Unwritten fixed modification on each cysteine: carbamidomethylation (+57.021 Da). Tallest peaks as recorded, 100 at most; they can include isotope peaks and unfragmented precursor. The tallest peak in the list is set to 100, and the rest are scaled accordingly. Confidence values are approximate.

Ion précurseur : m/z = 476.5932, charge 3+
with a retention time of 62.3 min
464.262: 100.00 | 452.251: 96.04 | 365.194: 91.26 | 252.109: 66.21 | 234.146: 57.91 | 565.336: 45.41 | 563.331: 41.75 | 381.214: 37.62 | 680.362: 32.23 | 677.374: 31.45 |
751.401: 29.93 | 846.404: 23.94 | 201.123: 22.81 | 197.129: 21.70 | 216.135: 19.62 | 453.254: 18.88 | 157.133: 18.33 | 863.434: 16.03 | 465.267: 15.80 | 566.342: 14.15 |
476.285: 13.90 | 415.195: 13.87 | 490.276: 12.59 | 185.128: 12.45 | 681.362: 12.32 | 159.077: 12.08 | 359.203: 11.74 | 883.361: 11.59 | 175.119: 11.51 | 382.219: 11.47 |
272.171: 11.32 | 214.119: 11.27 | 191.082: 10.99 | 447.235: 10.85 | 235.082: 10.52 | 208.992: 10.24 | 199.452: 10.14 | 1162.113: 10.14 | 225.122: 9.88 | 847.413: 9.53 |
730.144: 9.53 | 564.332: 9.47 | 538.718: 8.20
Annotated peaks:
- 234.146: y2
- 381.214: y3
- 452.251: y4
- 565.336: y5
- 680.362: y6
- 751.401: y7
- 252.109: b2
- 365.194: b3
- 464.262: b4
- 563.331: b5
- 677.374: b6
- 863.434: b8
- 216.135: y2-H2O
- 235.082: b2-NH3
- 447.235: b4-NH3
- 846.404: b8-NH3
- 157.133: internal IA-CO
- 185.128: internal IA
- 214.119: internal VN
- 382.219: y3 M+1
- 453.254: y4 M+1
- 465.267: b4 M+1
- 564.332: b5 M+1
- 566.342: y5 M+1
- 681.362: y6 M+1
- 847.413: b8-NH3 M+1
Call: NHIVVNADIAFSK
Confidence: 0.99
Modifications: none
Formula: C64H102N18O19
Theoretical neutral mass: 1426.7569 Da
Explained intensity: 80%
Cleavages seen: 10 of 12
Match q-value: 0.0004
Precursor neutral mass: 1426.758 Da

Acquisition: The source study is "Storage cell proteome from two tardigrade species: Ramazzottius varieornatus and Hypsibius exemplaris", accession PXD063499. The study covers Ramazzottius varieornatus and Hypsibius exemplaris. Storage cells from 100 starved adults per replicate isolated in HBSS, filtered (35 µm), processed with iST kit (lysis, trypsin digestion); nanoLC C18 120 min gradient, Orbitrap Exploris 480 with FAIMS (CV -45/-60), DDA HCD. Digestion protease: trypsin. The mass spectrometer used was Orbitrap Exploris 480, with HCD as the fragmentation method.